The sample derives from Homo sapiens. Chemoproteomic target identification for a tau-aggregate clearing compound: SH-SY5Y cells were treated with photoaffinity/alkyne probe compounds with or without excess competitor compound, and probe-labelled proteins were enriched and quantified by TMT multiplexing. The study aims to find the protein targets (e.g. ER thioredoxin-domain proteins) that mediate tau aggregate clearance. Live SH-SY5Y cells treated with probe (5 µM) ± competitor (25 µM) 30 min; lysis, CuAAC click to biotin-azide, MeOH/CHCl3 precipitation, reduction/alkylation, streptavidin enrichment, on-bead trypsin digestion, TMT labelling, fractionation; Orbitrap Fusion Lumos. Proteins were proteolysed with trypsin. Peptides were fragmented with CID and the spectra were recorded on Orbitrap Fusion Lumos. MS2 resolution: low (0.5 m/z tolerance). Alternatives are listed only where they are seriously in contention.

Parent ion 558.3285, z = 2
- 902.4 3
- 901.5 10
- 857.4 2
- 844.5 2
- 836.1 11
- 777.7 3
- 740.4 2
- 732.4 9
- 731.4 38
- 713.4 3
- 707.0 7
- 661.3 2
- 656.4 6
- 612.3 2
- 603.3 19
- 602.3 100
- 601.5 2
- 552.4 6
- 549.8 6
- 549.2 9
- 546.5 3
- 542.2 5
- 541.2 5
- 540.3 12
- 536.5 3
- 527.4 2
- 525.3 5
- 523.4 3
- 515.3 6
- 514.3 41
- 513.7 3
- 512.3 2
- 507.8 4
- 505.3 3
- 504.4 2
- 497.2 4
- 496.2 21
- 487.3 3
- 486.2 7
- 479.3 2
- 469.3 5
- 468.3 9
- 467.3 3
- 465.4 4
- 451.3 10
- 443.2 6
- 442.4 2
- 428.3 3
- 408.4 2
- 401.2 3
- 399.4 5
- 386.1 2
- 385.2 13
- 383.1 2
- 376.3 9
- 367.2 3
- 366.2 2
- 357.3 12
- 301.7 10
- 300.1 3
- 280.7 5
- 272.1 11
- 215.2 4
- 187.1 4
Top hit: TLGIEPEK[+229.1629]
Assignment confidence: 99%
Formula: C47[13C]4H87N10[15N]O16 | Calculated mass: 1114.6437 Da | Precursor error: -1.1 ppm | Backbone bonds with an ion: 7 of 7 | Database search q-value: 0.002 | Order taken from the database: none
Annotated peaks:
ion	m/z
y3+	602.3
b5+	514.3
y4+	731.4
b5-H2O+	496.2
y3+ iso1	603.3
b4+	385.2
a4+ or y4-H2O++	357.3
b3+	272.1
y6++	451.3
y6+	901.5
y4+ iso1	732.4
y1+	376.3
parent-H2O++	549.2
a5+	486.2
b5+ iso1	515.3
b2+	215.2
b5-H2O+ iso1	497.2
a2+	187.1
y7++	507.8
y2+	505.3
y6+ iso1	902.4
b4-H2O+	367.2
y4-H2O+	713.4
y4++	366.2
b7+	740.4
b4+ iso1	386.1